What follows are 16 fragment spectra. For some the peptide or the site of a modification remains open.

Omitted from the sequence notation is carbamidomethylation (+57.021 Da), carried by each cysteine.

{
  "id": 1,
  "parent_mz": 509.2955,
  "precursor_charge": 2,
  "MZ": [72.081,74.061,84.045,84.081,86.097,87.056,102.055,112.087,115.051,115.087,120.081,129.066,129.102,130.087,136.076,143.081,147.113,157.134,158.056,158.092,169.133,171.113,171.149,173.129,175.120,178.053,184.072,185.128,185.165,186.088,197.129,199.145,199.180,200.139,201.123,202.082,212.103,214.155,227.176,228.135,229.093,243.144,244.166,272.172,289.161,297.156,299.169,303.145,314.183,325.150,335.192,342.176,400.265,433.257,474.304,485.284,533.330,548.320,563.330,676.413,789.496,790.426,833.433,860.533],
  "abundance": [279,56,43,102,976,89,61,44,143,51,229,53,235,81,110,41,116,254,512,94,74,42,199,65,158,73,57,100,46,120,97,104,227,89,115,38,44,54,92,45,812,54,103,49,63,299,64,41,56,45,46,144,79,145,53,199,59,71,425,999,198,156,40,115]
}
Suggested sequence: (carb)-NAILYRPK
P(correct): 0.85
Monoisotopic mass: 1016.5767 Da | Error: -0.3 ppm | Intensity explained: 62%
Explained peaks: imm. K-17 84.08 | imm. L/I 86.10 | imm. N 87.06 | imm. R-17 112.09 | y1-18 129.10 | y1-17 130.09 | imm. Y 136.08 | y1 147.11 | AI-28 internal 157.13 | b1 158.06 | AI internal 185.13 | IL-28 internal 199.18 | IL internal 227.18 | b2 229.09 | y2 244.17 | a3 314.18 | b3-17 325.15 | b3 342.18 | y3 400.27 | LYR internal 433.26 | y4 563.33 | y5 676.41 | y6 789.50 | y7 860.53

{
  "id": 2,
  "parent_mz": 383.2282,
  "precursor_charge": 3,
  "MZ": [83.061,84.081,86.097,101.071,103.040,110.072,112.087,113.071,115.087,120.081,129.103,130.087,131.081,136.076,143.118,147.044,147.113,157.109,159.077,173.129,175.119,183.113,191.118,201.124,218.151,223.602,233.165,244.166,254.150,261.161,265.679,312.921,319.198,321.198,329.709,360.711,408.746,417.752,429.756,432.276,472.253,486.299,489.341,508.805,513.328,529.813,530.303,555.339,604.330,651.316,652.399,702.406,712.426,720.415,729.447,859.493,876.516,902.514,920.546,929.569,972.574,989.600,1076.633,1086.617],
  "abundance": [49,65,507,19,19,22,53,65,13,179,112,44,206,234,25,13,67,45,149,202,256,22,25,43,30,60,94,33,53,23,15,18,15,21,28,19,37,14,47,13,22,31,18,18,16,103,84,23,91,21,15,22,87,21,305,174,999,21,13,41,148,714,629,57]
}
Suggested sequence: ASLFAQGK(me)RR
P(correct): 0.75
Runners-up: ASLFAQGKR(me)R (confidence 0.10)
Explained peaks under the best match: imm. L/I 86.10 | imm. Q 101.07 | imm. R-17 112.09 | imm. F 120.08 | a2 131.08 | y1-18 157.11 | b2 159.08 | SL-28 internal 173.13 | y1 175.12 | SL-18 internal 183.11 | SL internal 201.12 | LF-28 internal 233.17 | a3 244.17 | b3-18 254.15 | LF internal 261.16 | y4^2 265.68 | y5-17^2 321.20 | y5^2 329.71 | b5-18 472.25 | y4-17 513.33 | y9-18^2 529.81 | y9-17^2 530.30 | y6-17 712.43 | y6 729.45 | y7-17 859.49 | y7 876.52 | y8-17 972.57 | y8 989.60 | y9 1076.63

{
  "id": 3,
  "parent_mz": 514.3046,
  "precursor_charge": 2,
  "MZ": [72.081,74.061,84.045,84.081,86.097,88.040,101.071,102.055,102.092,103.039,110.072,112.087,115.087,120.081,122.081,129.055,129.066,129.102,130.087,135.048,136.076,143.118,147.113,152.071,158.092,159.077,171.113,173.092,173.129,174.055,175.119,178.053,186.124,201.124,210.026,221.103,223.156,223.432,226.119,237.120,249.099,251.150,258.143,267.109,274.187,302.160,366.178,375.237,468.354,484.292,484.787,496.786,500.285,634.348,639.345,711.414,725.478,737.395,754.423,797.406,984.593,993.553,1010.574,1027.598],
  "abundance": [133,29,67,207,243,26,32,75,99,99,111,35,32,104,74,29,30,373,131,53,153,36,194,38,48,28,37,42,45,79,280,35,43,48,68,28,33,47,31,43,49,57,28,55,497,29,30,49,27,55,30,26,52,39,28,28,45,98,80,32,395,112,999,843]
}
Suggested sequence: unknown

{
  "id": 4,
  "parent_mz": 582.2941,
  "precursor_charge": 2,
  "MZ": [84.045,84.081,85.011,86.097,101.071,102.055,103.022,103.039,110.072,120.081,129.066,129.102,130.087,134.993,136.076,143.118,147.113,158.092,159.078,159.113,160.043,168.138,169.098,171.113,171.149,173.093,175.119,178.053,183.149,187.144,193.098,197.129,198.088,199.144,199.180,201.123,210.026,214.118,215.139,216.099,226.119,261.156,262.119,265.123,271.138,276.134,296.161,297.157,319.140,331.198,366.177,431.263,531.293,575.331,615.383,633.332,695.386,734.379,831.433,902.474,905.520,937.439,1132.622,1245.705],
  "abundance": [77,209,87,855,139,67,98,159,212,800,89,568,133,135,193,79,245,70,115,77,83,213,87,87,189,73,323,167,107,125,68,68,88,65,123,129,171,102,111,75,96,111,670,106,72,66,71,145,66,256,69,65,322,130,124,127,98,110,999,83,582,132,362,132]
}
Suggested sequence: (carb)-AFAPTTVNSGR
P(correct): 0.75
Explained peaks: imm. F 120.08 | y1-17 158.09 | y1 175.12 | b2 262.12 | y6 633.33 | y7 734.38 | y8 831.43 | y9 902.47

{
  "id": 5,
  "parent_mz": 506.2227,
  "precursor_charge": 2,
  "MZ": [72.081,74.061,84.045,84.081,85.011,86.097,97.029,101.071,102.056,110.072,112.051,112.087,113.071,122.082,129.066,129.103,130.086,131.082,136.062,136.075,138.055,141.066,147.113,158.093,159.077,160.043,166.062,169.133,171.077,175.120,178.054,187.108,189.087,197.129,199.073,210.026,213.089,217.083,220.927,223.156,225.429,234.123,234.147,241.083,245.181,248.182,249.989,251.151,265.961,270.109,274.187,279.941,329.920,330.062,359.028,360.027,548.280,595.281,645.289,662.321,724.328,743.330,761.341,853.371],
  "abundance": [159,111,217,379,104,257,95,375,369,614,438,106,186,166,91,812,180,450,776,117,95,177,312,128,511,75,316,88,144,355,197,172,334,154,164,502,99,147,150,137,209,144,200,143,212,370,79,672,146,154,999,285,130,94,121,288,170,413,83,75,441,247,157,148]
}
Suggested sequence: ASEEGNW(kyn)SK
P(correct): 0.85
Monoisotopic mass: 1010.4305 Da | Error: +0.3 ppm | Intensity explained: 29%
Explained peaks: imm. E-18 84.05 | imm. K-17 84.08 | imm. E 102.06 | y1-18 129.10 | y1-17 130.09 | a2 131.08 | b2-18 141.07 | y1 147.11 | b2 159.08 | y2 234.15 | b3-18 270.11 | y5 595.28 | y6 724.33 | y7 853.37

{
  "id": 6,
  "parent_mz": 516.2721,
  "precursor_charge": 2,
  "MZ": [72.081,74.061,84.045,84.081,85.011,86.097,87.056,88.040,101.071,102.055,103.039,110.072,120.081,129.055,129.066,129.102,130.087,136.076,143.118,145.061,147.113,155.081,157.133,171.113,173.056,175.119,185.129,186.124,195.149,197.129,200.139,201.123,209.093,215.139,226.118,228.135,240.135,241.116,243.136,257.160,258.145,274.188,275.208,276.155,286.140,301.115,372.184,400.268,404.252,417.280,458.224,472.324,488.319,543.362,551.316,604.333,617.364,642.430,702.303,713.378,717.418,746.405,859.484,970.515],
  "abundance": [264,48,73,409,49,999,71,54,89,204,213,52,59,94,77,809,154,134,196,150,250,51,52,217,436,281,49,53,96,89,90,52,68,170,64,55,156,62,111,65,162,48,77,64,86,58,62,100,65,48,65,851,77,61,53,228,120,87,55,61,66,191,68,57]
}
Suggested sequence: (carb)-EIEEAAAKK
P(correct): 0.90
Monoisotopic mass: 1030.5295 Da | Error: +0.2 ppm | Intensity explained: 46%
Explained peaks: imm. E-18 84.05 | imm. K-17 84.08 | imm. L/I 86.10 | imm. E 102.06 | y1-18 129.10 | y1-17 130.09 | a1 145.06 | y1 147.11 | b1 173.06 | a2 258.15 | y2 275.21 | b2 286.14 | y4 417.28 | y5 488.32 | y6 617.36 | y7 746.41 | y8 859.48

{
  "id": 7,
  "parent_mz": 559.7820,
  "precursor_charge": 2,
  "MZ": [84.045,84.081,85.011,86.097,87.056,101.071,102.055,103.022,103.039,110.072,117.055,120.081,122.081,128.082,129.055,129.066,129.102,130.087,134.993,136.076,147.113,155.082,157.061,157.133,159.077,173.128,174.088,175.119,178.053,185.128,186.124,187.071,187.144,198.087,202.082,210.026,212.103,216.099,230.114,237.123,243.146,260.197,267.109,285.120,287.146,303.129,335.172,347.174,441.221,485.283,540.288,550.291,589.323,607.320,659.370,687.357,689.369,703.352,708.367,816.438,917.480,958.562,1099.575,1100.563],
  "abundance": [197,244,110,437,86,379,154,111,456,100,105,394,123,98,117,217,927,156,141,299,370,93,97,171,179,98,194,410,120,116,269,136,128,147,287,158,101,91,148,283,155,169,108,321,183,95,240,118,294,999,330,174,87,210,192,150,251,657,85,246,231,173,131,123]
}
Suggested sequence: unassigned

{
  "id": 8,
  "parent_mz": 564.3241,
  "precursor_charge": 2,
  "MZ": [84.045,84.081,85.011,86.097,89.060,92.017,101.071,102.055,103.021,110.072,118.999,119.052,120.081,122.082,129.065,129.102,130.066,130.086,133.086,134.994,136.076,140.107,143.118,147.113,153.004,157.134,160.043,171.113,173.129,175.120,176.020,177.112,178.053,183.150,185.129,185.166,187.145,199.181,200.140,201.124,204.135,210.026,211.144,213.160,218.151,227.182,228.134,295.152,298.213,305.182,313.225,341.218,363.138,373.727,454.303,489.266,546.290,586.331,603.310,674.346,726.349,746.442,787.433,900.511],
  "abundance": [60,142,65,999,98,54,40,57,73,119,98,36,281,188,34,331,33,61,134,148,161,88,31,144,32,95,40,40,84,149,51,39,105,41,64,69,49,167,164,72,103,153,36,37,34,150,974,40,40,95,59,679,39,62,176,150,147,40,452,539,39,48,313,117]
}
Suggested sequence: (carb)-AILLAGGPSTGK
P(correct): 0.85
Monoisotopic mass: 1126.6346 Da | Error: -0.9 ppm | Intensity explained: 64%
Explained peaks: imm. K-17 84.08 | imm. L/I 86.10 | AG-28 internal 101.07 | AG internal 129.07 | y1-18 129.10 | y1-17 130.09 | y1 147.11 | LA-28 internal 157.13 | LA internal 185.13 | a2 200.14 | y2 204.14 | b2 228.13 | LLA internal 298.21 | y3 305.18 | a3 313.23 | b3 341.22 | b4 454.30 | y5 489.27 | y6 546.29 | y7 603.31 | y8 674.35 | y9 787.43 | y10 900.51

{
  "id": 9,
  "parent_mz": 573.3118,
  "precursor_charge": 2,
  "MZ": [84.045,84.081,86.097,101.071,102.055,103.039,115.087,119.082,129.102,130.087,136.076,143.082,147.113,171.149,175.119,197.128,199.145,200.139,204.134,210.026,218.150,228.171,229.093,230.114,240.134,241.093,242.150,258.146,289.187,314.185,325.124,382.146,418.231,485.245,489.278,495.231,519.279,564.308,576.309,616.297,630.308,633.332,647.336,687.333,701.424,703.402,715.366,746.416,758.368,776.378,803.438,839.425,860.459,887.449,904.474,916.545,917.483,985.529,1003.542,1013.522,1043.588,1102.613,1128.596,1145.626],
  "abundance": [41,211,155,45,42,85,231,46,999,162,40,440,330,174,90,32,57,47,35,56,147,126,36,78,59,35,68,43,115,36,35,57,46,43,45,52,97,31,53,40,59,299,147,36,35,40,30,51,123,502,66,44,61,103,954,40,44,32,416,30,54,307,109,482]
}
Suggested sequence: (carb)-VVKEQTEAAK
P(correct): 0.90
Monoisotopic mass: 1144.6088 Da | Error: +0.2 ppm | Intensity explained: 67%
Explained peaks: imm. E-18 84.05 | imm. K-17 84.08 | imm. Q 101.07 | imm. E 102.06 | a1 115.09 | y1-18 129.10 | y1-17 130.09 | b1 143.08 | y1 147.11 | y2-18 200.14 | y2 218.15 | VK internal 228.17 | QT internal 230.11 | KE-18 internal 240.13 | b2 242.15 | KE internal 258.15 | y3 289.19 | y4 418.23 | y5 519.28 | prec-18^2 564.31 | y6-17 630.31 | y6 647.34 | y7-18 758.37 | y7 776.38 | b7-18 839.43 | y8-17 887.45 | y8 904.47 | y9-18 985.53 | y9 1003.54

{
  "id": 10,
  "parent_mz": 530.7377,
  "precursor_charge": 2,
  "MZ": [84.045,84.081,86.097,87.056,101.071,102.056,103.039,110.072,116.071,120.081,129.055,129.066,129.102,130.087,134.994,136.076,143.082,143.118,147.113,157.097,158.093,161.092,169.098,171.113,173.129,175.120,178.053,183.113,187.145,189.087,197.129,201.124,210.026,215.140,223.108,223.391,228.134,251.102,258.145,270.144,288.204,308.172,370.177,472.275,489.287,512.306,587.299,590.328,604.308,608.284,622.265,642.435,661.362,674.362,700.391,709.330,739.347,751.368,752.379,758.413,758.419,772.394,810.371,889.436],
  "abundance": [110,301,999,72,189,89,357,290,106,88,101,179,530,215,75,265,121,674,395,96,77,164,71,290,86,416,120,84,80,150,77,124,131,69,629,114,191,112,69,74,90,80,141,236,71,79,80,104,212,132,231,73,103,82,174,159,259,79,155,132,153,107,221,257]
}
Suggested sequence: SYTTNTW(diox)R
P(correct): 0.65
Explained peaks: imm. N 87.06 | imm. Y 136.08 | y1-17 158.09 | y1 175.12 | a2 223.11 | b2 251.10 | y4 608.28 | y5 709.33 | y6 810.37

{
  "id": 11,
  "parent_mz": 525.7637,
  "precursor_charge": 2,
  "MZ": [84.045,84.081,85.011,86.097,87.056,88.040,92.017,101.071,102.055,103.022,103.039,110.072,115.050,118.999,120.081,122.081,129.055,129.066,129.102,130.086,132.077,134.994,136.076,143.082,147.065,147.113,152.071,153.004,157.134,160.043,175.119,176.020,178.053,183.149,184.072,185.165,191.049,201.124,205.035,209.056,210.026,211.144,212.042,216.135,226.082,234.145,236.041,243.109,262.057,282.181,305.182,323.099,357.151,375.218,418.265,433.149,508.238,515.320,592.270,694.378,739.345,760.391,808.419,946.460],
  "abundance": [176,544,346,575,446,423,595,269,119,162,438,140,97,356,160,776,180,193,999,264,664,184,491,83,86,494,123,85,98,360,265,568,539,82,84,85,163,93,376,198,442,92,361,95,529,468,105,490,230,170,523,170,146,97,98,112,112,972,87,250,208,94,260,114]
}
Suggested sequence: unassigned

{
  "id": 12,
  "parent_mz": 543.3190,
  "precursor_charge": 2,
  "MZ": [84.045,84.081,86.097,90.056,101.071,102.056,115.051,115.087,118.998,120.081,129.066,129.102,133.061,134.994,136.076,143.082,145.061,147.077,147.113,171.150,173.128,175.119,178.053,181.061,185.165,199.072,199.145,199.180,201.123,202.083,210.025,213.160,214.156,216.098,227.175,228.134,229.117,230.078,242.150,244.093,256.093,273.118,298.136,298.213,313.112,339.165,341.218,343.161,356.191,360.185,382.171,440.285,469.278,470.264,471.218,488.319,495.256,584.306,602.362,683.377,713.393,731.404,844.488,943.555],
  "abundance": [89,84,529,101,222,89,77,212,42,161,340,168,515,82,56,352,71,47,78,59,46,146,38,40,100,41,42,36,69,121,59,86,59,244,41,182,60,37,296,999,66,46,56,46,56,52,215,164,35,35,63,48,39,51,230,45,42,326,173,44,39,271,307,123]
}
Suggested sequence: (carb)-VVLENSIIR
P(correct): 0.85
Monoisotopic mass: 1084.6241 Da | Error: -0.6 ppm | Intensity explained: 31%
Explained peaks: imm. E-18 84.05 | imm. L/I 86.10 | imm. E 102.06 | a1 115.09 | b1 143.08 | y1 175.12 | a2 214.16 | b2 242.15 | y4 488.32 | y5 602.36 | y6-18 713.39 | y6 731.40 | y7 844.49 | y8 943.56

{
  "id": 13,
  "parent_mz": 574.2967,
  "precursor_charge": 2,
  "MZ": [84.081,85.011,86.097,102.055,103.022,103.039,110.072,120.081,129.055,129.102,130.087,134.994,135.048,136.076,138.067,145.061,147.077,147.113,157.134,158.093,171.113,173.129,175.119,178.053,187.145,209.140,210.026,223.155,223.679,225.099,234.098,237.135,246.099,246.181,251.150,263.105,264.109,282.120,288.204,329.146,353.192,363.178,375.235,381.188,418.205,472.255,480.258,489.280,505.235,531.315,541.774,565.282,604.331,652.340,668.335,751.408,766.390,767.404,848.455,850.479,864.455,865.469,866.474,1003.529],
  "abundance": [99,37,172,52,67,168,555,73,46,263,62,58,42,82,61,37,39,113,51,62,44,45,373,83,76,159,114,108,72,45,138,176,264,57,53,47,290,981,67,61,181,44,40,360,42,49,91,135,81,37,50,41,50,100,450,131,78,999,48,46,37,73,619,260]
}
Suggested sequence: unassigned

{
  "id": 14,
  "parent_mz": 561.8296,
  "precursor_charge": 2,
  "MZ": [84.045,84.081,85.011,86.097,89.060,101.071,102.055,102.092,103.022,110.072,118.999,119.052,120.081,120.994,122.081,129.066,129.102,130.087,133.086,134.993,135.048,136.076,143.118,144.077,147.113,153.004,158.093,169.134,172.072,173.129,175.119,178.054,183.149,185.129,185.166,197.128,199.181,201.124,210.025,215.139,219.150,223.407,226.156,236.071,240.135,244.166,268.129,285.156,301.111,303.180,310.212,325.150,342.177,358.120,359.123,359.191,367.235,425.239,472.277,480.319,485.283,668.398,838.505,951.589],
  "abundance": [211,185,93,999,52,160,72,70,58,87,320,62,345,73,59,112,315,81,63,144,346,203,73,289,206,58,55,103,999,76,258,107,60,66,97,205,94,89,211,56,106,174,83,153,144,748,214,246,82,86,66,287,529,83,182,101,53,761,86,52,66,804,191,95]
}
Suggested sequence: (carb)-QIGIPVIDPK
P(correct): 0.90
Monoisotopic mass: 1121.6445 Da | Error: +0.2 ppm | Intensity explained: 64%
Explained peaks: imm. Q-17 84.05 | imm. K-17 84.08 | imm. L/I 86.10 | imm. Q 101.07 | y1-18 129.10 | y1-17 130.09 | a1 144.08 | y1 147.11 | PV-28 internal 169.13 | b1 172.07 | PV internal 197.13 | y2-18 226.16 | y2 244.17 | b2-17 268.13 | b2 285.16 | IPV internal 310.21 | b3-17 325.15 | b3 342.18 | y3 359.19 | GIPV internal 367.24 | PVID internal 425.24 | y4 472.28 | y6 668.40 | y8 838.51 | y9 951.59

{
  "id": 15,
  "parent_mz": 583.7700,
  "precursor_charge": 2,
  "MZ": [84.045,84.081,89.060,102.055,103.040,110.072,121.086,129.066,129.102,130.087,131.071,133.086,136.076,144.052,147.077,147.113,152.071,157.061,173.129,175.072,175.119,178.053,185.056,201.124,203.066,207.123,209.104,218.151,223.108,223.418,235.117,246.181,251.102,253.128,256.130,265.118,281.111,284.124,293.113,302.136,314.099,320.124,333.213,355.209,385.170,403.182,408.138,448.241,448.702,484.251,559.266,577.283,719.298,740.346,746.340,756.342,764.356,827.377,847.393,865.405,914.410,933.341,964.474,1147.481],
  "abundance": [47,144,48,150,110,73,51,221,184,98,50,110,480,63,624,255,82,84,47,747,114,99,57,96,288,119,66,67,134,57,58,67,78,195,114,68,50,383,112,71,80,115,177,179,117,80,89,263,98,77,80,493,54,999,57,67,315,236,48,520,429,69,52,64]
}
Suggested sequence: unknown

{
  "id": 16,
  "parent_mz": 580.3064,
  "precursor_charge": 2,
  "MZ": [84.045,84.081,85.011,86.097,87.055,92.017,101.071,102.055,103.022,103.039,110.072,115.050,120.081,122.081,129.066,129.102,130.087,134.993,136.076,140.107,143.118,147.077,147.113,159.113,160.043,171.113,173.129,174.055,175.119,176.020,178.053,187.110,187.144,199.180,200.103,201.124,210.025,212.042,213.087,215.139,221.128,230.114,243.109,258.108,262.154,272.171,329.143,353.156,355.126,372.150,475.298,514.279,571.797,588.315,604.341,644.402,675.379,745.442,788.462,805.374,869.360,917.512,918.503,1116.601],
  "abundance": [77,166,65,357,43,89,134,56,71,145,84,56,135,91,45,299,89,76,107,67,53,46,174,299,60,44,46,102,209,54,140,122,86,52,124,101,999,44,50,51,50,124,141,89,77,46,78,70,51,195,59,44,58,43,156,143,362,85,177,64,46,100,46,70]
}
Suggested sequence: (carb)-AQELAEATRK
P(correct): 0.85
Monoisotopic mass: 1158.5993 Da | Error: -0.9 ppm | Intensity explained: 37%
Explained peaks: imm. E-18 84.05 | imm. K-17 84.08 | imm. L/I 86.10 | a1 87.06 | imm. Q 101.07 | imm. E 102.06 | b1 115.05 | y1-18 129.10 | y1-17 130.09 | y1 147.11 | b2 243.11 | b3-17 355.13 | b3 372.15 | y4 475.30 | y9-18^2 514.28 | prec-17^2 571.80 | y5 604.34 | y6 675.38 | y7 788.46 | y8 917.51

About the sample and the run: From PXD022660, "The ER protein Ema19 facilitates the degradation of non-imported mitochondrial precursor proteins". Species in the dataset: Chlamydomonas reinhardtii and Saccharomyces cerevisiae. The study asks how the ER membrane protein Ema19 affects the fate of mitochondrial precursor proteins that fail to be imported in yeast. The protease used was trypsin. The mass spectrometer was Q Exactive HF. Peaks come from MaxQuant's processed lists, in which most multiply charged fragments are given as 1+.